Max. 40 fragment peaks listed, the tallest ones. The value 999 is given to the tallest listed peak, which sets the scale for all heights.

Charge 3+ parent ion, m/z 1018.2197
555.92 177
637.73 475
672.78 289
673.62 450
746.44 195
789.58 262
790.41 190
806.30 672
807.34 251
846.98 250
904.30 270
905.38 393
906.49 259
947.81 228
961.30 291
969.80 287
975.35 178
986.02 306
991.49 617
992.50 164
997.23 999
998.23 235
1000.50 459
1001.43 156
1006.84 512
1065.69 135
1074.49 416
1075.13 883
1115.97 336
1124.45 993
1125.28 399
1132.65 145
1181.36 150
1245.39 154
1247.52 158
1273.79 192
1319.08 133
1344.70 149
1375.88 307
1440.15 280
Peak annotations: 806.30 (y6+) | 905.38 (y7+) | 1132.65 (y9+) | 555.92 (b6++) | 1273.79 (b7+) | 637.73 (b7++) | 1344.70 (b8+) | 746.44 (b9++) | 846.98 (b11++) | 904.30 (b12++) | 961.30 (b13++) | 1074.49 (b15++) | 1124.45 (b16++) | 1181.36 (b17++) | 1245.39 (b18++) | 1319.08 (b19++) | 1440.15 (b21++) | 1065.69 (b15-H2O++) | 807.34 (y6+ 13C) | 906.49 (y7+ 13C)
Candidate sequences:
#1 (+229.16)-EK(+229.16)PLALYAFSNNNQVVNQM(+15.99)LER, 0.99
Theoretical neutral mass: 3051.6217 Da
Precursor mass error: +5.1 ppm
Source protein: Aldehyde dehydrogenase family 3 member B2 (Aldh3b2, E9Q3E1)
Organism: Mus musculus

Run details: Species: Mus musculus. The protease here was trypsin. For these measurements the instrument was LTQ Orbitrap Velos and fragmentation was done by CID. Fragment masses are of low resolution, good to about 0.5 m/z.